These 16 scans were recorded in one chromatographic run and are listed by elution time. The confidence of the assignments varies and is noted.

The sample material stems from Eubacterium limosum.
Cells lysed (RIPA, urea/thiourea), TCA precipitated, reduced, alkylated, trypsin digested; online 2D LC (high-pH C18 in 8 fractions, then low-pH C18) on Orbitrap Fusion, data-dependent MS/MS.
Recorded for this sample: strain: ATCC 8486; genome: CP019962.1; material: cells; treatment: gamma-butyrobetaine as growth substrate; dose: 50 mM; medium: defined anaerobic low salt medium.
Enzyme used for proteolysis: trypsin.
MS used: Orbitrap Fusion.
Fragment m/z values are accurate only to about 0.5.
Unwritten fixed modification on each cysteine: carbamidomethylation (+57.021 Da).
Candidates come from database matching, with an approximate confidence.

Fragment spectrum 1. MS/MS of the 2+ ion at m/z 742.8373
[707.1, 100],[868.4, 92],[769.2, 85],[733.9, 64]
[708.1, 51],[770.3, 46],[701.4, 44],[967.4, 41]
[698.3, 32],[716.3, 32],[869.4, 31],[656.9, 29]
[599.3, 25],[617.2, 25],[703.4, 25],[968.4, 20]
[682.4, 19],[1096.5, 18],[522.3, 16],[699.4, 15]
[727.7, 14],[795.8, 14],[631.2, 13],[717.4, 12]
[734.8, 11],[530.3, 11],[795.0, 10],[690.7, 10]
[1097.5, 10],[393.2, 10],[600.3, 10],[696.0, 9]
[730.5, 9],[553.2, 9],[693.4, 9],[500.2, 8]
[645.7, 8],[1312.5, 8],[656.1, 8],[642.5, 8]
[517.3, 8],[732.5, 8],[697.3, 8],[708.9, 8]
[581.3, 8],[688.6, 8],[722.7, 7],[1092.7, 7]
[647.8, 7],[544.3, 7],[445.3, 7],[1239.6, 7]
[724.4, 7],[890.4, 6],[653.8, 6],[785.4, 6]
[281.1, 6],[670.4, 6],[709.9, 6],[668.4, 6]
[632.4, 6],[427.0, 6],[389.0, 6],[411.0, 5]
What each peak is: 707.1 is y12++; 868.4 is y7; 769.2 is y6; 733.9 is parent-H2O++; 770.3 is y6 M+1; 967.4 is y8; 698.3 is b7-H2O or y12-H2O++; 716.3 is b7; 869.4 is y7 M+1; 656.9 is y11++; 599.3 is b6-H2O or y10++; 617.2 is b6; 968.4 is y8 M+1; 682.4 is y5; 1096.5 is y9; 522.3 is y4; 717.4 is b7 M+1; 1097.5 is y9 M+1; 393.2 is y3; 500.2 is b5-H2O; 1312.5 is y11; 647.8 is y11-H2O++; 1239.6 is b11; 785.4 is b8-H2O
Candidate: ATN(deam)TEVVSCEFAR
P(correct): 95%
Runners-up: none in contention

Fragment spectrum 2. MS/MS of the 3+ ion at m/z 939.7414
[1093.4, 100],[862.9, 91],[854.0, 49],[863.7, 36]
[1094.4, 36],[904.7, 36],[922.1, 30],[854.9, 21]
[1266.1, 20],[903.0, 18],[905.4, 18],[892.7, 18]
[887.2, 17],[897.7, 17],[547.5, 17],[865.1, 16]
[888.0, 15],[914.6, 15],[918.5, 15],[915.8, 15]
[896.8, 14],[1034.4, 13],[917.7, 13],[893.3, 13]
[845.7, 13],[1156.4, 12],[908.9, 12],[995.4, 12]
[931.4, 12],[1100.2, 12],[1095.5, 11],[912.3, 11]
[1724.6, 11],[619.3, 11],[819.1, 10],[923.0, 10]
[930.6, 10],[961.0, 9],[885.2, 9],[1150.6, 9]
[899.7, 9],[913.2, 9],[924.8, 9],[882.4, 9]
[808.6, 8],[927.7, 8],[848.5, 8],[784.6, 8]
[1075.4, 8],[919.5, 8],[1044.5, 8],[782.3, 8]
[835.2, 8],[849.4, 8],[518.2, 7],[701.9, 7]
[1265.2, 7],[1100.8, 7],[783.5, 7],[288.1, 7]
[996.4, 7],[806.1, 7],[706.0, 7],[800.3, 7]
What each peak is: 1093.4 is y9; 862.9 is b14++; 854.0 is b14-H2O++; 1094.4 is y9 M+1; 892.7 is y15++; 547.5 is y9++; 1034.4 is b8; 1100.2 is b18++; 1724.6 is b14; 619.3 is y5; 961.0 is b16++; 1150.6 is b19++; 782.3 is y6; 518.2 is y4; 288.1 is y2
Candidate: LYDYIHDNPQCM(ox)SAPVDYTN(deam)DIR
P(correct): 85%
Runners-up: none in contention

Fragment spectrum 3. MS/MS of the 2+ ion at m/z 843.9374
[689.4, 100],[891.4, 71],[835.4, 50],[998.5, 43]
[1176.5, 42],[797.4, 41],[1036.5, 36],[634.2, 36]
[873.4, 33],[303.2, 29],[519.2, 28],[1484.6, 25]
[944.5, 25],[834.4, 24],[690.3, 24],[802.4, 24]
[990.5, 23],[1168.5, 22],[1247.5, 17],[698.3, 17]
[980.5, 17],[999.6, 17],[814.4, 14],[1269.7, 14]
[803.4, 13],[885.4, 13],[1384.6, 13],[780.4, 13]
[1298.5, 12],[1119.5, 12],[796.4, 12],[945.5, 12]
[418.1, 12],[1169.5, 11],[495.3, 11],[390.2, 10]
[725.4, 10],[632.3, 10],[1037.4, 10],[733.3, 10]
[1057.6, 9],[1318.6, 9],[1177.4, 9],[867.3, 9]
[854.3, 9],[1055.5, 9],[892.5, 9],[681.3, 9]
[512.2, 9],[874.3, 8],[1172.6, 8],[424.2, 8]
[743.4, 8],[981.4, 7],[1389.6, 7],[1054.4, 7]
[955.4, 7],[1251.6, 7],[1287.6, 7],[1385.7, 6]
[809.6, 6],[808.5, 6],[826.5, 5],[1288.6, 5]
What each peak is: 689.4 is y6; 998.5 is b11; 873.4 is y8; 303.2 is y2; 519.2 is y4; 944.5 is y9; 690.3 is y6 M+1; 802.4 is y7; 1168.5 is b13; 980.5 is b11-H2O; 999.6 is b11 M+1; 814.4 is b9; 1269.7 is b14; 803.4 is y7 M+1; 885.4 is b10; 1384.6 is b15; 796.4 is b9-H2O; 945.5 is y9 M+1; 418.1 is y3; 1169.5 is b13 M+1; 725.4 is b8-H2O; 632.3 is y5; 1057.6 is y10; 867.3 is b10-H2O; 1055.5 is b12; 874.3 is y8 M+1; 1172.6 is y11; 743.4 is b8; 981.4 is b11-H2O M+1; 1251.6 is b14-H2O; 1287.6 is y12; 1385.7 is b15 M+1; 1288.6 is y12 M+1
Candidate: VGATADDIAAIGITN(deam)QR
P(correct): 95%
Runners-up: none in contention

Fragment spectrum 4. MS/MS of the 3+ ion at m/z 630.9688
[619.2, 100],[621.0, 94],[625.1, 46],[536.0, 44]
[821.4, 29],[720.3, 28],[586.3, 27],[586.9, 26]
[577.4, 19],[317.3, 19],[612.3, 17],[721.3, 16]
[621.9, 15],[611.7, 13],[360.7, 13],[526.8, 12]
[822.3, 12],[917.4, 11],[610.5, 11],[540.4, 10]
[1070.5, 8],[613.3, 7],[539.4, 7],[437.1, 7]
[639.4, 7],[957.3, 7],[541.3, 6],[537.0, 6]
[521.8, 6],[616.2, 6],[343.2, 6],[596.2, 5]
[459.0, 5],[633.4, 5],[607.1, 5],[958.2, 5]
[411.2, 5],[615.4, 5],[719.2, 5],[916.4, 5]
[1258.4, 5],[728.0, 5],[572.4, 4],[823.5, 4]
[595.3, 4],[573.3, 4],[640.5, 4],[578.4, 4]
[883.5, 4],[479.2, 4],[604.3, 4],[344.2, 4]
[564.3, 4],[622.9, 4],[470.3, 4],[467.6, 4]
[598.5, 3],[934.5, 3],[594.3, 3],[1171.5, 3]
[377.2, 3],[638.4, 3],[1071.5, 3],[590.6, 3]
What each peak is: 621.0 is b10-H2O++; 625.1 is parent-H2O+++; 536.0 is b8++; 821.4 is y7; 720.3 is y6; 586.3 is b9++; 577.4 is b9-H2O++; 317.3 is y5++; 721.3 is y6 M+1; 360.7 is y6++; 526.8 is b8-H2O++; 822.3 is y7 M+1; 917.4 is y8-NH3; 540.4 is y9-H2O++; 1070.5 is b8; 437.1 is y3; 957.3 is b7; 616.2 is y5-NH3; 633.4 is y5; 958.2 is b7 M+1; 411.2 is y7++; 916.4 is y8-H2O; 1258.4 is b10; 728.0 is b12++; 479.2 is b7++; 564.3 is b4; 934.5 is y8; 1171.5 is b9; 1071.5 is b8 M+1
Candidate: DYREETYLTSPVFN(deam)R
P(correct): 95%
Runners-up: none in contention

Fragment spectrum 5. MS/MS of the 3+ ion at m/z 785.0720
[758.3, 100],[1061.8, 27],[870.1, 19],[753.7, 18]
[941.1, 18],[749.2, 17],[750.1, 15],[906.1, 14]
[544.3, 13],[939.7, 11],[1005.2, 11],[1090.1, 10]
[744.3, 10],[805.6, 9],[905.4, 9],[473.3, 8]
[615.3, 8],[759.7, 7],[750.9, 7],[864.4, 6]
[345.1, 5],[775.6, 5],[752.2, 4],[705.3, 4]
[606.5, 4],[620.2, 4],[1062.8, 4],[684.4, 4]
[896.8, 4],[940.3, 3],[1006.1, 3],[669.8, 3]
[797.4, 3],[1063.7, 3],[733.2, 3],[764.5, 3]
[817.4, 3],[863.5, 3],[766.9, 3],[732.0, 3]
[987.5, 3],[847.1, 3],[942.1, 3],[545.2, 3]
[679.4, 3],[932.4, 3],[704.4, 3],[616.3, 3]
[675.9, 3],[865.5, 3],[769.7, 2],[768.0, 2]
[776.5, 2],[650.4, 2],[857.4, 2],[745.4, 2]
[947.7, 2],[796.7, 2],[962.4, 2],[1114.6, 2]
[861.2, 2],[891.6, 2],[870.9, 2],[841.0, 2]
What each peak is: 1061.8 is b19++; 870.1 is b15++; 941.1 is b17++; 749.2 is b13++; 544.3 is y5; 1005.2 is b18++; 1090.1 is b20++; 744.3 is y7; 805.6 is b14++; 905.4 is b16++; 473.3 is y4; 615.3 is y6; 345.1 is y3; 620.2 is b11++; 684.4 is b12++; 616.3 is y6 M+1; 857.4 is y8; 745.4 is y7 M+1; 1114.6 is y10
Candidate: DITENPKNLN(deam)VQELEAAQLGR
P(correct): 35%
Runners-up: DITENPKN(deam)LNVQELEAAQLGR, probability 35%; DITEN(deam)PKNLNVQELEAAQLGR, probability 25%
Localization is not certain.

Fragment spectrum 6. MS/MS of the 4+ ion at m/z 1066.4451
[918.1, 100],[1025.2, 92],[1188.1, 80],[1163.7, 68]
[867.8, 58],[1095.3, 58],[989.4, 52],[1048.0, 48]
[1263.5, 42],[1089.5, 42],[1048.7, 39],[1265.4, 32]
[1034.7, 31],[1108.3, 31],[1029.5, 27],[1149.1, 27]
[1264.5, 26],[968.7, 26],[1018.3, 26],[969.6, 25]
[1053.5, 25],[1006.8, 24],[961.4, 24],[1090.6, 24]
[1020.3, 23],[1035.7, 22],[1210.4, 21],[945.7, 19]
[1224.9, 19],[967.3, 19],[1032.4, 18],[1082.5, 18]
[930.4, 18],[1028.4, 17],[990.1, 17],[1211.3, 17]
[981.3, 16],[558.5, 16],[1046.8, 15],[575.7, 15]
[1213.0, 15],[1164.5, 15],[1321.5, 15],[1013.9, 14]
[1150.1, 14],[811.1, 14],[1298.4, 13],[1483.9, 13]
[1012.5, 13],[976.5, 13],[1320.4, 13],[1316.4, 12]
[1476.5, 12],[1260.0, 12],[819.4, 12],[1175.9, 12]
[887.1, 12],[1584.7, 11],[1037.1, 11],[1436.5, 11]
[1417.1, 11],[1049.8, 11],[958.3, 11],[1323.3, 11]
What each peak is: 918.1 is y16++; 1025.2 is y18++; 989.4 is y26+++; 1263.5 is y22++; 1089.5 is y19++; 1265.4 is b22++; 1034.7 is b18-H2O++; 1108.3 is b19++; 1018.3 is y27+++; 981.3 is b8; 1298.4 is b11; 1320.4 is y23++; 1584.7 is y28++; 1323.3 is b23++
Candidate: ESQETQDYN(deam)DSPVEDAEFEDVTDENVEVGEEVDEDKK
P(correct): 20%
Runners-up: ESQ(deam)ETQDYNDSPVEDAEFEDVTDENVEVGEEVDEDKK, probability 15%; ESQETQDYNDSPVEDAEFEDVTDEN(deam)VEVGEEVDEDKK, probability 15%; ESQETQ(deam)DYNDSPVEDAEFEDVTDENVEVGEEVDEDKK, probability 15%
Localization is not certain.

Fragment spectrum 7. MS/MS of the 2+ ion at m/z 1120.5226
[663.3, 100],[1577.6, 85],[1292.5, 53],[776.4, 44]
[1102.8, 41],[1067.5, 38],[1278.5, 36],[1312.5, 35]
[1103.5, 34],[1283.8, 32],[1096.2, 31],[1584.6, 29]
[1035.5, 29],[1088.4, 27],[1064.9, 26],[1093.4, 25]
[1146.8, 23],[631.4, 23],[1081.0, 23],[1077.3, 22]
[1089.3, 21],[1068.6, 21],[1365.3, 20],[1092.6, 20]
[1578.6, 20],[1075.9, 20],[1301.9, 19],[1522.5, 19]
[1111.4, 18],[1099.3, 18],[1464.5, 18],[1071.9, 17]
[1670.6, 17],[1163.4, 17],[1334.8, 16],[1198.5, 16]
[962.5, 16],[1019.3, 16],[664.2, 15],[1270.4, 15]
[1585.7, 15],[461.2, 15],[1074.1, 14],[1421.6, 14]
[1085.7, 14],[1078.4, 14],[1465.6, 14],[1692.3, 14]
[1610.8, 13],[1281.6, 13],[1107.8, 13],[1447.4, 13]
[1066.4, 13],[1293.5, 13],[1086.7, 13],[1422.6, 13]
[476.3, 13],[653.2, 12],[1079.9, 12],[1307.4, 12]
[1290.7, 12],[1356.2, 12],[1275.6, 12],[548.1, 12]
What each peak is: 663.3 is y6; 1577.6 is b13; 1292.5 is y11; 776.4 is y7; 1278.5 is b11; 1584.6 is y13; 1035.5 is b9; 1578.6 is b13 M+1; 1111.4 is parent-H2O++; 1464.5 is b12; 1163.4 is b10; 962.5 is y8; 664.2 is y6 M+1; 1585.7 is y13 M+1; 461.2 is y4; 1421.6 is y12; 1465.6 is b12 M+1; 1293.5 is y11 M+1; 1422.6 is y12 M+1; 1275.6 is y11-NH3
Candidate: LLNEADYESQDWIN(deam)SVQSK
P(correct): 95%
Runners-up: none in contention

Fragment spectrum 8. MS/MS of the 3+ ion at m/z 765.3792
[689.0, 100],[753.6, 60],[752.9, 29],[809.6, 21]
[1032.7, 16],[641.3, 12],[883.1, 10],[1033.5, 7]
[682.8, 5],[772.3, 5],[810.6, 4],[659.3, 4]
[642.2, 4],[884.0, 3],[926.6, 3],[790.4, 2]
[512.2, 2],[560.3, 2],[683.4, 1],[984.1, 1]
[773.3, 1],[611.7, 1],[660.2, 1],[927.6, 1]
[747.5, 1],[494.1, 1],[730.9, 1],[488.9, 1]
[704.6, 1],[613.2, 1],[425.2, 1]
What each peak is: 689.0 is y19+++; 752.9 is y14++; 809.6 is y15++; 1032.7 is y19++; 883.1 is y16++; 772.3 is b7-H2O; 659.3 is b6-H2O; 790.4 is b7; 512.2 is b5-H2O; 773.3 is b7-H2O M+1; 660.2 is b6-H2O M+1
Candidate: ETPDSFIPGQFVNPAN(deam)PAVHR
P(correct): 40%
Runners-up: ETPDSFIPGQFVN(deam)PANPAVHR, probability 35%; ETPDSFIPGQ(deam)FVNPANPAVHR, probability 5%
Localization is not certain.

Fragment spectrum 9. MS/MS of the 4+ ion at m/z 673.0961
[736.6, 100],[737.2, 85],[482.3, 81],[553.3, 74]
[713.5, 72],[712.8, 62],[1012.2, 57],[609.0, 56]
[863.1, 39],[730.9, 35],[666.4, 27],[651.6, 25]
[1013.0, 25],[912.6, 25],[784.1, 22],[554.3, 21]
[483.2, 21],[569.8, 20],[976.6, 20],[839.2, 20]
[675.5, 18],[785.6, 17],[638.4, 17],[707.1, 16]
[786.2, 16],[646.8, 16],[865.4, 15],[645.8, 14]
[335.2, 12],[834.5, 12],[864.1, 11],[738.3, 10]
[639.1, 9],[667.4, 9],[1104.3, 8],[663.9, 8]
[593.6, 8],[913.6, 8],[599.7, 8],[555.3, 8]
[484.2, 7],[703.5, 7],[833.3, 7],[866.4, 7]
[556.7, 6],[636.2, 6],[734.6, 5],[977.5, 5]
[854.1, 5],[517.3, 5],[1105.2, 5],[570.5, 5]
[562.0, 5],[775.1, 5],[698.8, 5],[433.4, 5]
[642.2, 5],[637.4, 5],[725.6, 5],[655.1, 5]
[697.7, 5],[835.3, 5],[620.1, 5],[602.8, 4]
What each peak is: 736.6 is b21+++; 737.2 is y6; 482.3 is y3; 553.3 is y4; 712.8 is b20+++; 1012.2 is b19++; 609.0 is b17+++; 863.1 is b16++; 666.4 is y5; 651.6 is b18+++; 912.6 is b17++; 784.1 is b14++; 554.3 is y4 M+1; 483.2 is y3 M+1; 976.6 is b18++; 785.6 is b22+++; 865.4 is y7; 335.2 is y2; 834.5 is b15++; 738.3 is y6 M+1; 667.4 is y5 M+1; 1104.3 is b21++; 866.4 is y7 M+1; 734.6 is b13++; 570.5 is b10++; 433.4 is y7++; 620.1 is b11++
Candidate: KNDPFLEHTGVQTVTGVQALAFCR selected as M+1
P(correct): 99%
Runners-up: none in contention

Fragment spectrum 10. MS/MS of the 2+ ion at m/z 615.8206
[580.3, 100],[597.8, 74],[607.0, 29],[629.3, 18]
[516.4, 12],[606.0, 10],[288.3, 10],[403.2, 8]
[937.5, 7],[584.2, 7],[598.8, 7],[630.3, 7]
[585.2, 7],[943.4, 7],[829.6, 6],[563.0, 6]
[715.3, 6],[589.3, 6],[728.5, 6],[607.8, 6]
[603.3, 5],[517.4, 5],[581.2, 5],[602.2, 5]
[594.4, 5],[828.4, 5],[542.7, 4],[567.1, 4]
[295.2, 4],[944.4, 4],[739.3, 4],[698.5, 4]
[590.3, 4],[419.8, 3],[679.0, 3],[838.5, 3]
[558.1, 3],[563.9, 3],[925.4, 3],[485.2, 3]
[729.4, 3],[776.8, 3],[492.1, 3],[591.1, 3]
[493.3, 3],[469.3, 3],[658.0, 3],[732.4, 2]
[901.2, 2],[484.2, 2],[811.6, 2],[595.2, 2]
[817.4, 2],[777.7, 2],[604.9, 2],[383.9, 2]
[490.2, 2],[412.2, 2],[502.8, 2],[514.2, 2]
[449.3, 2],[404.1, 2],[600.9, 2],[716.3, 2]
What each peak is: 607.0 is parent-H2O++; 629.3 is y5; 516.4 is y4; 288.3 is y2; 403.2 is y3; 584.2 is b6-H2O; 630.3 is y5 M+1; 943.4 is b9; 829.6 is y7; 715.3 is b7; 728.5 is y6; 517.4 is y4 M+1; 602.2 is b6; 828.4 is b8; 925.4 is b9-H2O; 485.2 is b5-H2O; 729.4 is y6 M+1; 404.1 is y3 M+1; 716.3 is b7 M+1
Candidate: NDGN(deam)TVLLDIR
P(correct): 90%
Runners-up: N(deam)DGNTVLLDIR, probability 10%
Localization is not certain.

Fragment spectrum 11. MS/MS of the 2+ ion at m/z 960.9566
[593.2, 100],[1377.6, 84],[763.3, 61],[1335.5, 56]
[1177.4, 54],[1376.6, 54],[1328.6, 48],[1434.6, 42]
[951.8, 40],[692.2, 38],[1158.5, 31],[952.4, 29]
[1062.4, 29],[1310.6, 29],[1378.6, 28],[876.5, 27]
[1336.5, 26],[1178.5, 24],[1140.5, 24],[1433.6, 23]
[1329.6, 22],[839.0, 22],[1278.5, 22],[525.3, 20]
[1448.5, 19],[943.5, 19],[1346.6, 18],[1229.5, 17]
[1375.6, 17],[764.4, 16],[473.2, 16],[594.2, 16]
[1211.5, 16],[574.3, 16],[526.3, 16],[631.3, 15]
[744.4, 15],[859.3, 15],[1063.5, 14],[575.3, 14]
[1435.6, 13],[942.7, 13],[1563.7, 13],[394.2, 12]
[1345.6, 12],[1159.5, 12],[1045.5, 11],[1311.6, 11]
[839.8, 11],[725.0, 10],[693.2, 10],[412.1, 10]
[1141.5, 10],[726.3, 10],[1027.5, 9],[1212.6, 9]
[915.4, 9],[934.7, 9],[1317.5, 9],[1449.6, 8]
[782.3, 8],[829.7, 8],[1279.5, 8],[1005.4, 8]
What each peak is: 593.2 is y5; 763.3 is y7; 1335.5 is y13; 1177.4 is y11; 1328.6 is b13; 951.8 is parent-H2O++; 692.2 is y6; 1158.5 is b11; 1062.4 is y10; 1310.6 is b13-H2O; 876.5 is y8; 1336.5 is y13 M+1; 1178.5 is y11 M+1; 1140.5 is b11-H2O; 1329.6 is b13 M+1; 839.0 is y16++; 1278.5 is y12; 1448.5 is y14; 1229.5 is b12; 764.4 is y7 M+1; 473.2 is b4; 594.2 is y5 M+1; 1211.5 is b12-H2O; 744.4 is b7; 859.3 is b8; 1063.5 is y10 M+1; 1563.7 is y15; 1159.5 is b11 M+1; 725.0 is y14++; 693.2 is y6 M+1; 1141.5 is b11-H2O M+1; 726.3 is b7-H2O; 1027.5 is b10-H2O; 1212.6 is b12-H2O M+1; 1317.5 is y13-H2O; 1449.6 is y14 M+1; 782.3 is y15++; 829.7 is y16-H2O++; 1279.5 is y12 M+1; 1005.4 is y9
Candidate: LMIDLGTN(deam)GEIAVGNCDK
P(correct): 99%
Runners-up: none in contention

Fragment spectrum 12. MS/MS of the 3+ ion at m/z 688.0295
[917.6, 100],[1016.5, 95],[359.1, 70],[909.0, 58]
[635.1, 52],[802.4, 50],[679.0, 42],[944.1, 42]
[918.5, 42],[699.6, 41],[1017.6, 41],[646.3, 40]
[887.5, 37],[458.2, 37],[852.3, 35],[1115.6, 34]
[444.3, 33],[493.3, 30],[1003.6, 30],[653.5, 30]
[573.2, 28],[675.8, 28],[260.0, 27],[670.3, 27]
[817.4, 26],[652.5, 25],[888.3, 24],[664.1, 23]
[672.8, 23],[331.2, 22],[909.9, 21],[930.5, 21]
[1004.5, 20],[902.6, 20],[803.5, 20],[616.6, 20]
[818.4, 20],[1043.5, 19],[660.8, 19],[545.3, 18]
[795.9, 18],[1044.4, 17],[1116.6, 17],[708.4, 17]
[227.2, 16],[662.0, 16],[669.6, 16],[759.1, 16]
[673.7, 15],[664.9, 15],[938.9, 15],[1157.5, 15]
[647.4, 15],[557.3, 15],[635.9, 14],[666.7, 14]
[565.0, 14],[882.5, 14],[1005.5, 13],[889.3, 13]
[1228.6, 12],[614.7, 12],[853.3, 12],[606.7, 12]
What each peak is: 359.1 is y3; 944.1 is b19++; 699.6 is b14-H2O++; 646.3 is y6; 887.5 is b18++; 852.3 is b17++; 664.1 is b13-H2O++; 672.8 is b13++; 930.5 is a9; 545.3 is y5; 708.4 is b14++; 227.2 is b2; 759.1 is b15++; 647.4 is y6 M+1; 565.0 is b11++
Candidate: IIILDDSTSAVDTATDAAIR selected as M+1
P(correct): 90%
Runners-up: none in contention

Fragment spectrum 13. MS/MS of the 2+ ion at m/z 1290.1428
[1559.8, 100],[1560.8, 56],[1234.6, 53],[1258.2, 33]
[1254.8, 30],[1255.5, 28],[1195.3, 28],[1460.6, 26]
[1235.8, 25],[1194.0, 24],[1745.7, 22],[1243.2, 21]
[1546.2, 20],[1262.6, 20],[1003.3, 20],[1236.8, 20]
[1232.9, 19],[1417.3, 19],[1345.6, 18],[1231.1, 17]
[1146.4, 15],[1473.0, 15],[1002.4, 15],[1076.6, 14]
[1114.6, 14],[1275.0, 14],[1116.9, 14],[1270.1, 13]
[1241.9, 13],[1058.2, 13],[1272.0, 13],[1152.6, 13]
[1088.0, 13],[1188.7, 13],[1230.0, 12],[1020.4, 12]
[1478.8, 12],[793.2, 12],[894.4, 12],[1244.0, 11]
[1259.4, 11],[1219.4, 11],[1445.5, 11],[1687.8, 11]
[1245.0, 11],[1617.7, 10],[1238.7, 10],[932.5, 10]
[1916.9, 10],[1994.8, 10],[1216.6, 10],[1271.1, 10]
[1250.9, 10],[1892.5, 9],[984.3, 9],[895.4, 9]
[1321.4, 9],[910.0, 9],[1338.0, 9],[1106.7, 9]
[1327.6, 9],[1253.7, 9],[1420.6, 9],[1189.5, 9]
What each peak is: 1559.8 is y16; 1560.8 is y16 M+1; 1234.6 is y13; 1235.8 is y13 M+1; 1003.3 is b10-NH3; 1345.6 is b13; 1002.4 is b10-H2O; 1020.4 is b10; 793.2 is y8; 894.4 is y9; 1687.8 is y17; 1216.6 is y13-H2O; 1327.6 is b13-H2O
Candidate: LASEN(deam)ATFGQPEVGLGITAGFGGTQR
P(correct): 30%
Runners-up: LASENATFGQ(deam)PEVGLGITAGFGGTQR, probability 25%
Localization is not certain.

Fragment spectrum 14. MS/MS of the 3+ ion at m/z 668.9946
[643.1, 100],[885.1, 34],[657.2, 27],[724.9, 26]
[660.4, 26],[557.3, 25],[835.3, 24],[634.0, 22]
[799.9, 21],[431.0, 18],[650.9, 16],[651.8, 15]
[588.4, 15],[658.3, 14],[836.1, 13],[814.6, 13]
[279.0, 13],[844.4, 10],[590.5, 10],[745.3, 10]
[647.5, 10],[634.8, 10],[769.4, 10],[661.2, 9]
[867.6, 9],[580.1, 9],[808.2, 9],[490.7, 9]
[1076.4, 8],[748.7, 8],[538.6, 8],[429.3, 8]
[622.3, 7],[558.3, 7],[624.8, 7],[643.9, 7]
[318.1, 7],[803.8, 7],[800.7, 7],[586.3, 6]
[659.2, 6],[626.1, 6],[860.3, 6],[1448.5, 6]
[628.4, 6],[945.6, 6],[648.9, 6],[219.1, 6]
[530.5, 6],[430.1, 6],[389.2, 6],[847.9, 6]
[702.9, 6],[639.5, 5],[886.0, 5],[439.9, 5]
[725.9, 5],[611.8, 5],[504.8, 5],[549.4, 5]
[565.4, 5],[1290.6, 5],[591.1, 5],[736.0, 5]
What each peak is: 885.1 is y18-H2O++; 724.9 is b15++; 557.3 is y5; 835.3 is y17-H2O++; 799.9 is y16-H2O++; 588.4 is b12++; 279.0 is y5++; 844.4 is y17++; 745.3 is b8; 1076.4 is b11; 538.6 is b11++; 558.3 is y5 M+1; 318.1 is b3; 586.3 is y11-H2O++; 1448.5 is b15; 945.6 is b10; 219.1 is b2; 389.2 is b4; 1290.6 is b13; 736.0 is y14-H2O++
Candidate: AFVAGADIAEMVN(deam)GTPVEGR
P(correct): 65%
Runners-up: none in contention

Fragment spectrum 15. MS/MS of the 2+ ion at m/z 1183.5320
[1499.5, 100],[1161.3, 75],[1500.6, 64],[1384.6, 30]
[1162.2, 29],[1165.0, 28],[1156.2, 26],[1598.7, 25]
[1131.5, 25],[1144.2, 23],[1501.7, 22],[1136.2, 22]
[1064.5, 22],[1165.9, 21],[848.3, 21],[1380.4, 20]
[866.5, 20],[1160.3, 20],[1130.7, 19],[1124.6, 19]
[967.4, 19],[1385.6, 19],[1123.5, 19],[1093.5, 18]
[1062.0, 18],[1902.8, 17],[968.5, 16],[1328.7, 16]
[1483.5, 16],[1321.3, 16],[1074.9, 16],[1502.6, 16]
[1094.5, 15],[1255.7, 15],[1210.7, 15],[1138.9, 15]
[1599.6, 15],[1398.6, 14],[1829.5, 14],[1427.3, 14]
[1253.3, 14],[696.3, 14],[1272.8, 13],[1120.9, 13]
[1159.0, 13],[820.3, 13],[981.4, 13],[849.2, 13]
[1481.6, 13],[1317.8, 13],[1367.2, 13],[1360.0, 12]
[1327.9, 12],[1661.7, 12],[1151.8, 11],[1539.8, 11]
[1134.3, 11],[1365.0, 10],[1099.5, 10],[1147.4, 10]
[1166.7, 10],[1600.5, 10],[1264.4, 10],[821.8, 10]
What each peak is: 1499.5 is y14; 1500.6 is y14 M+1; 1384.6 is y13; 1598.7 is y15; 848.3 is b8-H2O; 866.5 is b8; 967.4 is y8; 1385.6 is y13 M+1; 1123.5 is y10; 1902.8 is b18; 1599.6 is y15 M+1; 1398.6 is b14; 696.3 is b6; 820.3 is y7; 981.4 is b9; 849.2 is b8-H2O M+1; 1481.6 is y14-H2O
Candidate: GSVYECAVN(deam)GGFGVFDEINMAK selected as M+1
P(correct): 60%
Runners-up: none in contention

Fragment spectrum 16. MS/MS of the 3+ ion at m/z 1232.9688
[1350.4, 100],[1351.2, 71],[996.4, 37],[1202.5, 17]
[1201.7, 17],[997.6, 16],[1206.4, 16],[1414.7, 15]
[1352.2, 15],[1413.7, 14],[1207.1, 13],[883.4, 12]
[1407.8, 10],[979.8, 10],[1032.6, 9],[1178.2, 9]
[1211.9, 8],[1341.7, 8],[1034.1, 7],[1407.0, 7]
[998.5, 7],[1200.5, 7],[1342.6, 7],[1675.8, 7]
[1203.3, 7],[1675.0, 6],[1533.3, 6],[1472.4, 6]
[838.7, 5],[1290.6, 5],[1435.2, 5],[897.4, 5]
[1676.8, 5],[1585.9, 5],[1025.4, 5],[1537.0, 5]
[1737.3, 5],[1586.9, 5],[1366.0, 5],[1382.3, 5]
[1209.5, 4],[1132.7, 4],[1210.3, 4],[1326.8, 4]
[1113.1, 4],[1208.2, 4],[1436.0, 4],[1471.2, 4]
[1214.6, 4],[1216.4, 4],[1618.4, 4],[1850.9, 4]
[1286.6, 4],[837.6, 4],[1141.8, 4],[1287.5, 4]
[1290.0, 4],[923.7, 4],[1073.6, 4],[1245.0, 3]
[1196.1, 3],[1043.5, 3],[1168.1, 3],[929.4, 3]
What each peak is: 1350.4 is y27++; 996.4 is b9; 1202.5 is y12; 997.6 is b9 M+1; 1206.4 is y24-H2O++; 1414.7 is y14 M+1; 1413.7 is y14; 883.4 is b8; 979.8 is y20++; 1032.6 is y10; 1675.8 is y17 M+1; 1203.3 is y12 M+1; 1675.0 is y17; 1471.2 is y29++; 1850.9 is b17; 1043.5 is y21++
Candidate: VAELIVEEIPN(deam)GACLQLGIGGM(ox)PNAVGSLIAESDLK selected as M+2
P(correct): 20%
Runners-up: VAELIVEEIPNGACLQLGIGGM(ox)PN(deam)AVGSLIAESDLK selected as M+2, probability 10%